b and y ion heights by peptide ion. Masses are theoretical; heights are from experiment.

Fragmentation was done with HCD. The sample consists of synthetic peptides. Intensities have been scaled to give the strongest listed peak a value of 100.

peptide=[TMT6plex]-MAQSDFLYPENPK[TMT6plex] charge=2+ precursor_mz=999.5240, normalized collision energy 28
361.211 15 <b1>
376.276 6 <y1>
432.248 15 <b2>
473.328 69 <y2>
560.306 19 <b3>
587.371 23 <y3>
647.338 5 <b4>
716.414 4 <y4>
762.365 45 <b5>
813.467 100 <y5>
909.434 20 <b6>
976.530 29 <y6>
1022.518 45 <b7>
1089.614 10 <y7>
1185.581 69 <b8>
1236.683 21 <y8>
1351.710 4 <y9>
1411.677 11 <b10>
1438.742 6 <y10>
1525.719 15 <b11>
1566.800 3 <y11>
1637.837 3 <y12>

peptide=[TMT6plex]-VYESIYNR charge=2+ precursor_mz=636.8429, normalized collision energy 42
175.119 81 <y1>
289.162 13 <y2>
329.239 55 <b1>
452.225 10 <y3>
492.302 25 <b2>
565.309 8 <y4>
621.345 53 <b3>
652.341 38 <y5>
708.377 100 <b4>
781.384 11 <y6>
821.461 30 <b5>
944.447 40 <y7>
1098.567 19 <b7>

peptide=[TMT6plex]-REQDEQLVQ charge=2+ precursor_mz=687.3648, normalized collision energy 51
147.076 59 <y1>
246.145 6 <y2>
379.703 100 <b4++>
386.271 20 <b1>
444.225 20 <b5++>
508.254 9 <b6++>
515.314 29 <b2>
643.372 15 <b3>
758.399 80 <b4>
887.442 36 <b5>
1015.501 7 <b6>

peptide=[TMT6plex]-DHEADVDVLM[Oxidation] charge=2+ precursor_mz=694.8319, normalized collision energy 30
166.053 27 <y1>
279.137 25 <y2>
345.197 3 <b1>
378.206 1 <y3>
399.185 23 <b5++>
448.719 6 <b6++>
482.256 5 <b2>
506.233 100 <b7++>
555.767 9 <b8++>
611.299 5 <b3>
612.309 2 <b9++>
682.336 3 <b4>
797.363 9 <b5>
896.431 3 <b6>
1011.458 19 <b7>
1110.526 7 <b8>
1223.611 2 <b9>

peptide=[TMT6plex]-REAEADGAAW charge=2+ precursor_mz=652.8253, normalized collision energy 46
205.097 80 <y1>
276.134 15 <y2>
386.271 22 <b1>
393.719 11 <b5++>
451.232 100 <b6++>
479.743 45 <b7++>
515.314 5 <b2>
586.351 7 <b3>
715.394 28 <b4>
786.431 15 <b5>
901.458 77 <b6>
958.479 42 <b7>
1029.516 8 <b8>

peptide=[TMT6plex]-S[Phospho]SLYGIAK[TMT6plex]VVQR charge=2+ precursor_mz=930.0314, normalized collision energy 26
175.119 78 <y1>
303.178 32 <y2>
397.169 68 <b1>
402.246 35 <y3>
484.201 12 <b2>
501.314 28 <y4>
550.361 11 <y8++>
597.285 23 <b3>
631.893 13 <y9++>
688.435 23 <y10++>
731.951 100 <y11++>
760.348 42 <b4>
817.369 11 <b5>
842.976 20 <b11++>
1001.491 13 <b7>
1042.693 15 <y7>
1099.715 71 <y8>
1262.778 52 <y9>
1375.862 22 <y10>
1462.894 60 <y11>
1684.944 11 <b11>

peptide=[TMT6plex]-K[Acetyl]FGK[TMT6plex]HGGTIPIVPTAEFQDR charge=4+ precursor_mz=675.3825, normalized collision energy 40
175.119 40 <y1>
366.899 16 <b5+++>
385.906 21 <b6+++>
400.276 12 <b1>
404.913 29 <b7+++>
438.596 25 <b8+++>
476.291 12 <b9+++>
481.315 21 <b4++>
482.230 13 <y8++>
549.845 33 <b5++>
565.273 26 <y4>
578.356 11 <b6++>
606.866 34 <b7++>
657.390 94 <b8++>
694.315 19 <y5>
713.932 68 <b9++>
762.459 12 <b10++>
765.353 41 <y6>
819.001 25 <b11++>
866.400 33 <y7>
963.453 100 <y8>

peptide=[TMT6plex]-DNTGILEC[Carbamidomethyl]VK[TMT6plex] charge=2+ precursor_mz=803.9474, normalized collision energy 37
345.197 70 <b1>
376.276 97 <y1>
459.240 46 <b2>
475.344 29 <y2>
560.288 35 <b3>
617.309 97 <b4>
635.375 63 <y3>
730.393 100 <b5>
764.417 48 <y4>
843.477 54 <b6>
877.501 50 <y5>
972.520 53 <b7>
990.586 12 <y6>
1047.607 26 <y7>
1132.551 30 <b8>
1148.655 12 <y8>
1231.619 12 <b9>
1262.698 13 <y9>

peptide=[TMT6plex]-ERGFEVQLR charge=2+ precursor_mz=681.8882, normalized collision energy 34
175.119 100 <y1>
288.203 28 <y2>
359.213 18 <b1>
360.206 4 <b4++>
416.262 4 <y3>
424.727 11 <b5++>
474.261 14 <b6++>
502.785 31 <y8++>
515.330 46 <y4>
538.290 39 <b7++>
572.335 7 <b3>
594.832 25 <b8++>
848.462 46 <y7>
947.515 11 <b6>
1075.573 20 <b7>

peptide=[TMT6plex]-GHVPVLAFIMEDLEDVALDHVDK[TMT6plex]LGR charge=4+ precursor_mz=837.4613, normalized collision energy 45
175.119 5 <y1>
212.629 2 <b2++>
232.140 3 <y2>
262.163 15 <b3++>
287.192 5 <b1>
310.690 34 <b4++>
345.224 2 <y3>
351.745 5 <y4++>
360.224 61 <b5++>
416.766 36 <b6++>
424.251 53 <b2>
452.284 26 <b7++>
523.319 100 <b3>
525.819 2 <b8++>
527.322 21 <y7++>
584.835 2 <y8++>
620.372 4 <b4>
641.377 2 <y9++>
676.896 4 <y10++>
702.482 19 <y4>
719.440 13 <b5>
726.430 6 <y11++>
783.944 2 <y12++>
817.509 5 <y5>
832.524 6 <b6>
848.465 1 <y13++>
903.561 9 <b7>
905.007 2 <y14++>
916.578 5 <y6>
1050.630 4 <b8>
1053.637 16 <y7>
1168.664 6 <y8>
1281.748 4 <y9>
1294.754 1 <b10>
1352.785 5 <y10>
1451.853 2 <y11>
1566.880 1 <y12>